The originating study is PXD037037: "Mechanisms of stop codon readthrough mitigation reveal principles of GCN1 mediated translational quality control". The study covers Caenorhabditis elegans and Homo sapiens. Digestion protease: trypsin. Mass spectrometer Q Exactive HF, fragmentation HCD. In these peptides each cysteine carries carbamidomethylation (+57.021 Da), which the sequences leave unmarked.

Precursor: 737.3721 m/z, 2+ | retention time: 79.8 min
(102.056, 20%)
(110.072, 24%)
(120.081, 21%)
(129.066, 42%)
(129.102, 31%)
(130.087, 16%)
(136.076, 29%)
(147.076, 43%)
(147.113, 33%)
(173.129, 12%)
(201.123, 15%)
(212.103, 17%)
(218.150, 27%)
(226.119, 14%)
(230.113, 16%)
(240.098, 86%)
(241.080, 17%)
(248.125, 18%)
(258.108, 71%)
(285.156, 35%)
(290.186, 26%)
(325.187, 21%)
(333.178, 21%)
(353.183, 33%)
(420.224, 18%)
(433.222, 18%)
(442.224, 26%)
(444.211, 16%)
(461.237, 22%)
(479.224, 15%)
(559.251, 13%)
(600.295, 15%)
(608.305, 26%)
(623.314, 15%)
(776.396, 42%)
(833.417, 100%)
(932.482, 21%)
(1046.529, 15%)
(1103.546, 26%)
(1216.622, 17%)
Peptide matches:
1. EQLGNVGPAFQDAK (prob. 99%)
PTMs: none; Formula: C64H100N18O22; Precursor mass error: +2.5 ppm; Share of listed intensity explained: 72%; Protein match: UNC-45 (unc-45, G5EG62); Taxon: Caenorhabditis elegans; Observed mass: 1472.730 Da
Peak annotations: a1 102.056 | immonium F 120.081 | y1-H2O 129.102 | y1-NH3 130.087 | y1 147.113 | y2-NH3 201.123 | y2 218.150 | int GPA 226.119 | a2 230.113 | b2-H2O 240.098 | b2-NH3 241.080 | b2 258.108 | int LGN 285.156 | int VGPA 325.187 | y3 333.178 | b3-H2O 353.183 | y4-NH3 444.211 | y4 461.237 | int PAFQD 559.251 | y5 608.305 | b6-H2O 623.314 | y7 776.396 | y8 833.417 | y9 932.482 | y10 1046.529 | y11 1103.546 | y12 1216.622